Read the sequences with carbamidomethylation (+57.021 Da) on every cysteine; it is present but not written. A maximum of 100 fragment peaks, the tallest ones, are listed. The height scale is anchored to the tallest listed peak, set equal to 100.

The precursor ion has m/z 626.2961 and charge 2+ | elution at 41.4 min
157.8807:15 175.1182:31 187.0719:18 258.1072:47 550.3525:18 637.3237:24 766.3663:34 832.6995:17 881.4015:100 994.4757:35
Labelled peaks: 175.1182: y1 +R; 637.3237: y5; 766.3663: y6 +E; 881.4015: y7 +D; 994.4757: y8 +I; 258.1072: b3 +AGE; 187.0719: internal GE
Suggested sequence: AGEIDEAEYVR (99%)
PTMs: none; Elemental formula: C53H82N14O21; Calculated monoisotopic mass: 1250.5779 Da; Bonds covered: 5 of 10; Protein's organism: Mycobacterium tuberculosis; Precursor neutral mass: 1250.578 Da; Order taken from the database: A1-E3, A7-V10

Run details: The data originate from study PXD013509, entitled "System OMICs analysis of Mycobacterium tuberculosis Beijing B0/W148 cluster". The origin of the sample is Mycobacterium tuberculosis. Experimental condition: material: cells; medium: Middlebrook 7H9 with OADC; extract: whole-cell lysate, in-gel trypsin digest. Protease: trypsin. Measurements were performed with Q Exactive as the instrument.